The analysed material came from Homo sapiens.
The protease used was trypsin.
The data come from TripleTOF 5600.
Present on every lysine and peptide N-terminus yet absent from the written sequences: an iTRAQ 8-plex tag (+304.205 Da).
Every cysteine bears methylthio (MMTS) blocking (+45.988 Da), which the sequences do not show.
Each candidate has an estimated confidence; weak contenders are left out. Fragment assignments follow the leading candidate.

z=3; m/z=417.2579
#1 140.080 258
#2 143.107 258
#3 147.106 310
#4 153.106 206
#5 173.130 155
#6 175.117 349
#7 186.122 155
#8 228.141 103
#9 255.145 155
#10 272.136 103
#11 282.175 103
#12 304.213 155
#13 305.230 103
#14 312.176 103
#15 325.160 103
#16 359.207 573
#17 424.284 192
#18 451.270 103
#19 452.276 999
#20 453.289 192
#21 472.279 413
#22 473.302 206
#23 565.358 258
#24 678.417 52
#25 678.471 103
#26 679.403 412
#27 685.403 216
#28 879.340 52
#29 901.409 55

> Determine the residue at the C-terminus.
R (arginine).

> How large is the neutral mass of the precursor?
Taking the proton mass 1.00728 off the m/z and then multiplying by 3 gives 1248.752 Da.

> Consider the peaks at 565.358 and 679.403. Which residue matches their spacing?
The gap is 114.045, which matches asparagine (N), residue mass 114.043.

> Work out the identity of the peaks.
y1	175.12
y2-NH3	255.15
a1	424.28
b1	452.28
y4	472.28
b2	565.36
b3	679.40
y6	685.40

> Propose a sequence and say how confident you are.
- FLNVLSPR (prob. 99%)